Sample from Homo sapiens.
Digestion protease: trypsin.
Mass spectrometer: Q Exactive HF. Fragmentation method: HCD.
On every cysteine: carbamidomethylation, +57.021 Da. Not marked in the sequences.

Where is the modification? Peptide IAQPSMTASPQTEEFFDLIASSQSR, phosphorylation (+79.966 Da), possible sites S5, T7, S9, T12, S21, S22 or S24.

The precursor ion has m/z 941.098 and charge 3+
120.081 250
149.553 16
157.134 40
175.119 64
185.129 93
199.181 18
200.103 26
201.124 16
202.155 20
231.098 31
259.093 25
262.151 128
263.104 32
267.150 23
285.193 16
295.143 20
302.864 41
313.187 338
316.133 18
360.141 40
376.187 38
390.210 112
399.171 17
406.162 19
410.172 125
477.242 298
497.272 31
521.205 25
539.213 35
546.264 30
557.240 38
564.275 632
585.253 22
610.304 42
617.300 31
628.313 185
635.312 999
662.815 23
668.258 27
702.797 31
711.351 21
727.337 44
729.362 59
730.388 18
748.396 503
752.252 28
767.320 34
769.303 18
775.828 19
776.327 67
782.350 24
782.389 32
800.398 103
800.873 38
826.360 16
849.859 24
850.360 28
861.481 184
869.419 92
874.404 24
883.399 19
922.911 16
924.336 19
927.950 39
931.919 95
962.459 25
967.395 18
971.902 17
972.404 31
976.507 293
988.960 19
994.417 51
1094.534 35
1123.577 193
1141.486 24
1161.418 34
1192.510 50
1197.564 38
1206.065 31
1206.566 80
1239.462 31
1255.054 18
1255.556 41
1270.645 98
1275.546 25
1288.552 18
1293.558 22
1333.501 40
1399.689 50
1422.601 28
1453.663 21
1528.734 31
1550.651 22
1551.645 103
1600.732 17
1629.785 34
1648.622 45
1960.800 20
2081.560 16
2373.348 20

The modification is placed on S9, which gives IAQPSMTAS(ph)PQTEEFFDLIASSQSR. S9 fits b_7 at 729.362 and b_8 at 800.398; the alternative, T7, fails to. Fits S9, not T12: y_16^2 at 927.950, b_11 at 1192.510 and y_14 at 1629.785. For b_6 at 628.313, b_7 at 729.362 and b_8 at 800.398, S9 gives a match and placement on S5 gives none.

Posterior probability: 99%
Labelled peaks:
635.312 y_6
564.275 y_5
748.396 y_7
313.187 b_3
477.242 y_4
976.507 y_9
120.081 immonium F
1123.577 y_10
628.313 b_6
861.481 y_8
262.151 y_2
410.172 int. FFD
390.210 y_3
1551.645 b_14
800.398 b_8
1270.645 y_11
185.129 b_2
869.419 b_9-H3PO4
1206.566 y_22-H3PO4^2 13C
175.119 y_1
729.362 b_7
1192.510 b_11
1399.689 y_12
610.304 b_6-H2O
1255.556 y_22^2 13C
157.134 a_2
360.141 int. TEE
927.950 y_16^2
376.187 int. FDL
1094.534 b_11-H3PO4
539.213 int. EFFD
1629.785 y_14
263.104 int. FD
782.389 b_8-H2O
617.300 y_6-H2O
1206.065 y_22-H3PO4^2
231.098 int. TE
497.272 b_5
1528.734 y_13
546.264 y_5-H2O
1422.601 b_13
200.103 int. AQ
259.093 int. EE
962.459 y_17-H3PO4^2
1275.546 b_12-H2O
267.150 int. FF-CO
585.253 int. PQTEE
1293.558 b_12
1453.663 b_14-H3PO4
711.351 b_7-H2O
1960.800 b_17
295.143 int. FF
406.162 int. EEF
1255.054 y_22^2
730.388 y_7-H2O
316.133 int. PSM
967.395 b_9
1600.732 b_15-H3PO4
285.193 a_3